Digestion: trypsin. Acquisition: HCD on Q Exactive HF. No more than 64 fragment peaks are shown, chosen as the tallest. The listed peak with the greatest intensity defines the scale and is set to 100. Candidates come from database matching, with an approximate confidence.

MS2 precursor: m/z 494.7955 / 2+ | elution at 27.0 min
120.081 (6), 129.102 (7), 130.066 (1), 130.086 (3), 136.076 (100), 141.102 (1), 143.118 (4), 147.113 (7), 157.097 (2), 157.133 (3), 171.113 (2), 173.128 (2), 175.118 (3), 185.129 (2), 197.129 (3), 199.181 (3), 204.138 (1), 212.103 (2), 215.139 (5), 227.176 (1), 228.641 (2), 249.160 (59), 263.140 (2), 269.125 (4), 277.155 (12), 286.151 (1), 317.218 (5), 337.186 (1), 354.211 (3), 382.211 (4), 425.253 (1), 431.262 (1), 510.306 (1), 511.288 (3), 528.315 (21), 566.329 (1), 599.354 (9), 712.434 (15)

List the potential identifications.
YILAPNGLK (secure)

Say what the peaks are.
  129.102 y1-H2O
  130.086 y1-NH3
  136.076 Y immonium
  143.118 GL-CO internal
  147.113 y1
  157.133 LA-CO internal
  171.113 GL internal
  185.129 LA internal
  199.181 IL-CO internal
  212.103 PN internal
  227.176 IL internal
  249.160 a2
  269.125 PNG internal
  277.155 b2
  317.218 y3
  382.211 PNGL internal
  431.262 y4
  511.288 y5-NH3
  528.315 y5
  599.354 y6
  712.434 y7

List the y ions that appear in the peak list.
y1, y3, y4, y5, y6 and y7.

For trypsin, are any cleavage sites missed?
Missed cleavages: none.